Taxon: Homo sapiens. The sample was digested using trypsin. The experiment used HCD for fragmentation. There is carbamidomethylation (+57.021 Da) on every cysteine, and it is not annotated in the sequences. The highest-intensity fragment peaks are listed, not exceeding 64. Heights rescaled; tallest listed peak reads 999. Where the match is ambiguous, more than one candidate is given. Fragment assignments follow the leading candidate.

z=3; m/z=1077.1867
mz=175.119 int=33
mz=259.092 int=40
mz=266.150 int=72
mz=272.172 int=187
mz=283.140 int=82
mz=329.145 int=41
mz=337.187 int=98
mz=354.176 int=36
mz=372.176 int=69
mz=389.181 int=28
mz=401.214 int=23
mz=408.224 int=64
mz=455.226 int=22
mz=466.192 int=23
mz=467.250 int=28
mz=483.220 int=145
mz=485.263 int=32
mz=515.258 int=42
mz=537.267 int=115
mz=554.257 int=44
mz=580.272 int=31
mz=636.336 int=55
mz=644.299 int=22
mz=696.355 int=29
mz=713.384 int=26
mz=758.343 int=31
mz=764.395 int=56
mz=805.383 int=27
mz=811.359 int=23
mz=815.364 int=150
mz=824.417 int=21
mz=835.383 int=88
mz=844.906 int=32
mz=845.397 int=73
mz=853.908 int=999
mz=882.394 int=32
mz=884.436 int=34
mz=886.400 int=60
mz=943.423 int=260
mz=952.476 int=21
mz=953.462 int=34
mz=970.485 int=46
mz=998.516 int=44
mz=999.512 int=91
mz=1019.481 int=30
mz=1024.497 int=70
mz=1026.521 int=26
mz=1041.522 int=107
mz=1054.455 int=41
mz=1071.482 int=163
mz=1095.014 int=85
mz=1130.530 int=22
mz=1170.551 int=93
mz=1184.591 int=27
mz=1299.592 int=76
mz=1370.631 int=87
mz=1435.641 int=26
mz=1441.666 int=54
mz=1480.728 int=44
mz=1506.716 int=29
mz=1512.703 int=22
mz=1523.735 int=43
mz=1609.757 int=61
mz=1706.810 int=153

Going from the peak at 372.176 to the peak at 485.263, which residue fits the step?
A residue mass of 113.084, that of leucine or isoleucine (L/I), matches the observed gap of 113.087.

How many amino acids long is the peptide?
31 residues.

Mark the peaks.
y1 at 175.119; y2 at 272.172; y3 at 401.214; y4 at 515.258; y5 at 644.299; y6 at 758.343; y7 at 815.364; y8 at 886.400; y9 at 943.423; y10 at 1071.482; y11 at 1170.551; y12 at 1299.592; y13 at 1370.631; y14 at 1441.666; y15 at 1512.703; y16 at 1609.757; y16^2+ at 805.383; y17 at 1706.810; y17^2+ at 853.908; y22^2+ at 1095.014; y23^2+ at 1130.530; b2 at 259.092; b3 at 372.176; b4 at 485.263; b6 at 713.384; b8 at 970.485; b9 at 1041.522; b14 at 1523.735; y10-NH3 at 1054.455; y17-H2O^2+ at 844.906; y17-NH3^2+ at 845.397; b4-H2O at 467.250; b6-NH3 at 696.355; b7-NH3 at 824.417; b8-H2O at 952.476; b8-NH3 at 953.462; b9-NH3 at 1024.497; b14-NH3 at 1506.716; internal PPA at 266.150; internal PGQ at 283.140; internal AQE at 329.145; internal PPAA at 337.187; internal APGQ at 354.176; internal PPAAA at 408.224; internal PGQAE at 483.220; internal PPAAAE at 537.267; internal PGQAEP at 580.272

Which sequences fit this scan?
1. EELLR(cit)AQEAPGQAEPPAAAEVQGAGNENEPR	probable, 90%
2. EELLRAQ(deam)EAPGQAEPPAAAEVQGAGNENEPR	outside chance, 5%
These differ only in where the modification sits.

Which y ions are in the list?
y1, y2, y3, y4, y5, y6, y7, y8, y9, y10, y11, y12, y13, y14, y15, y16, y17, y22 and y23.

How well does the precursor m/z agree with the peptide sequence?
Calculated m/z 1077.1834 implies an error of +3.1 ppm.